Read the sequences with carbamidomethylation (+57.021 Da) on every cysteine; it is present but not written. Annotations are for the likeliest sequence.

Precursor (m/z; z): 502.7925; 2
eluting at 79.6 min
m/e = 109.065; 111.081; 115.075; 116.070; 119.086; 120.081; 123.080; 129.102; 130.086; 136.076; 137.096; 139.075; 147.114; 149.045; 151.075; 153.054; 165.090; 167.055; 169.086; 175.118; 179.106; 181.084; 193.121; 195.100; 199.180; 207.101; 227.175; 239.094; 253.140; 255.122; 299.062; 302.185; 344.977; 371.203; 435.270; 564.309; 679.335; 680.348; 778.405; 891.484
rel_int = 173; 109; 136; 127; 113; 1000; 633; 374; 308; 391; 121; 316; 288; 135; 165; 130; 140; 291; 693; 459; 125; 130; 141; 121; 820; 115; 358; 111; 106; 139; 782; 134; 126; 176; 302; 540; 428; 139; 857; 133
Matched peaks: 120.081: imm. F, 175.118: y1, 199.180: a2, 227.175: b2, 435.270: y3, 564.309: y4, 679.335: y5, 778.405: y6, 891.484: y7
Best candidate: ILVDEFLR (near certain, 99%)
Molecular formula: C47H77N11O13; Monoisotopic mass: 1003.5702 Da; Mass error: +0.2 ppm; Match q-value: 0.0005; Protein match: NADH:ubiquinone reductase (non-electrogenic) (PHATRDRAFT_11373, B7FV69); Protein positions: 297-304; Measured neutral mass: 1003.570 Da

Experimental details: Species of origin: Phaeodactylum tricornutum. Sample conditions: strain: Pt1 CCMP2561; material: cells; time: 7 days. Protein digestion was performed with trypsin. MS/MS on Q Exactive HF, fragmentation by HCD.